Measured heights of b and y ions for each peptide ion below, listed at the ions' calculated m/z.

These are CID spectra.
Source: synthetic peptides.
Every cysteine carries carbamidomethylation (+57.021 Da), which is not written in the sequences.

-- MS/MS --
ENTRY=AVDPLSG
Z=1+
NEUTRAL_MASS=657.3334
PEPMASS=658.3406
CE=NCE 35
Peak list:
276.155 [2] y3
286.140 [2] b3
373.208 [93] y4
383.193 [6] b4
488.235 [40] y5
496.277 [43] b5
583.309 [100] b6
587.304 [3] y6

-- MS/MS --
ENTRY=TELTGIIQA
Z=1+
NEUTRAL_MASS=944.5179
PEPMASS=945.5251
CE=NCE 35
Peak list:
331.198 [3] y3
344.182 [4] b3
444.282 [2] y4
445.229 [3] b4
501.303 [6] y5
502.251 [8] b5
602.351 [15] y6
615.335 [87] b6
715.435 [20] y7
728.419 [100] b7
856.477 [66] b8

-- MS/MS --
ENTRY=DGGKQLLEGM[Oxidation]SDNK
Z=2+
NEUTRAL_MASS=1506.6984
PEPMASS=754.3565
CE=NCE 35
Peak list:
261.156 [18] y2
358.172 [5] b4
376.183 [3] y3
463.215 [8] y4
486.231 [11] b5
566.769 [2] b11²⁺
599.315 [16] b6
610.250 [3] y5
639.822 [8] y11²⁺
667.272 [45] y6
668.332 [15] y12²⁺
681.304 [2] b13²⁺
696.843 [100] y13²⁺
712.399 [27] b7
796.314 [37] y7
841.441 [23] b8
898.463 [3] b9
909.398 [37] y8
1022.482 [32] y9
1045.498 [5] b10
1132.530 [10] b11
1150.541 [21] y10
1247.557 [31] b12
1361.600 [3] b13

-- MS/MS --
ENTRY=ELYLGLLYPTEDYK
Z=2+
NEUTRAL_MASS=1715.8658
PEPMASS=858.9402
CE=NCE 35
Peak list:
310.176 [1] y2
406.197 [4] b3
425.203 [2] y3
519.281 [3] b4
576.303 [4] b5
655.293 [1] y5
656.345 [1] y11²⁺
689.387 [19] b6
737.877 [6] y12²⁺
752.346 [66] y6
802.471 [44] b7
915.409 [100] y7
965.534 [26] b8
1028.494 [36] y8
1141.578 [9] y9
1198.599 [25] y10
1292.677 [1] b11
1311.683 [6] y11
1407.704 [2] b12
1474.746 [1] y12
1570.768 [1] b13

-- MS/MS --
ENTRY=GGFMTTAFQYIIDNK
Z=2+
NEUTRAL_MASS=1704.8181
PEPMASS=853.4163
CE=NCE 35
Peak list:
261.156 [10] y2
262.119 [3] b3
376.183 [30] y3
393.159 [5] b4
489.267 [53] y4
494.207 [9] b5
595.254 [8] b6
602.351 [25] y5
606.817 [2] y10²⁺
657.340 [5] y11²⁺
666.292 [23] b7
765.414 [48] y6
796.395 [27] y13²⁺
813.360 [23] b8
824.906 [100] y14²⁺